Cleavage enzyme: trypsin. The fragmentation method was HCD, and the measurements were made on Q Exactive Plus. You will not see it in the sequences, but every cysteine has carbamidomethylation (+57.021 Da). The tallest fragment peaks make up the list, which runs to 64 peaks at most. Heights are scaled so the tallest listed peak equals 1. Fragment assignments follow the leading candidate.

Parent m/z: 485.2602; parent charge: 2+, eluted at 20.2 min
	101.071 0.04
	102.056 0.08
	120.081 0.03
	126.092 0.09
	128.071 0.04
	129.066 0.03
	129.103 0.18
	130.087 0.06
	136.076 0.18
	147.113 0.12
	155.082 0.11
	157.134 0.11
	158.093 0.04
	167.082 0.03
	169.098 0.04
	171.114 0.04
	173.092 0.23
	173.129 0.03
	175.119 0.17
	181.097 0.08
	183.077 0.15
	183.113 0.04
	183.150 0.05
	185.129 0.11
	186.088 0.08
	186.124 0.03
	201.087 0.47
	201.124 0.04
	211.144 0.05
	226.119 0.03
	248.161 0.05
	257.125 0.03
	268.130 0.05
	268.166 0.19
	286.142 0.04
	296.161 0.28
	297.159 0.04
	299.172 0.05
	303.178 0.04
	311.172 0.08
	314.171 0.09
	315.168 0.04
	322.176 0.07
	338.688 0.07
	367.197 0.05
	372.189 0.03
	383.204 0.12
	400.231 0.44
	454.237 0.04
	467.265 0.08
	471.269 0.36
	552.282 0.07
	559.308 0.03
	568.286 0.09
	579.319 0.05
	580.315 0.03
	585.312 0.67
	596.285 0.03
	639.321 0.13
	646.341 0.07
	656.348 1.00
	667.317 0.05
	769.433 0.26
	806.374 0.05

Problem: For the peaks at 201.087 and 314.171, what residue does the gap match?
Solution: Subtraction gives 113.084, which matches the residue mass of leucine or isoleucine (L/I) (113.084).

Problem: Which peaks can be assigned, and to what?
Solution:
175.119,y1
303.178,y2
400.231,y3
471.269,y4
585.312,y5
656.348,y6
769.433,y7
201.087,b2
314.171,b3
158.093,y1-NH3
383.204,y3-NH3
454.237,y4-NH3
568.286,y5-NH3
639.321,y6-NH3
183.077,b2-H2O
296.161,b3-H2O
367.197,b4-H2O
552.282,b6-H2O
102.056,a1
173.092,a2
157.134,int. AI-CO
169.098,int. AP
185.129,int. AI
186.088,int. AN
226.119,int. PQ
257.125,int. ANA
297.159,int. APQ
299.172,int. IAN
101.071,Q immonium

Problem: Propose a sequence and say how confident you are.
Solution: EAIANAPQR
Estimated probability: 99%

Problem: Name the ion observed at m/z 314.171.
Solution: mz=314.171; ion=b3; description=the first 3 residues (EAI), charge 1+

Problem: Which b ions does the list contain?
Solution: b2 and b3.

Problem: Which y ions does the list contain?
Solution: y1, y2, y3, y4, y5, y6 and y7.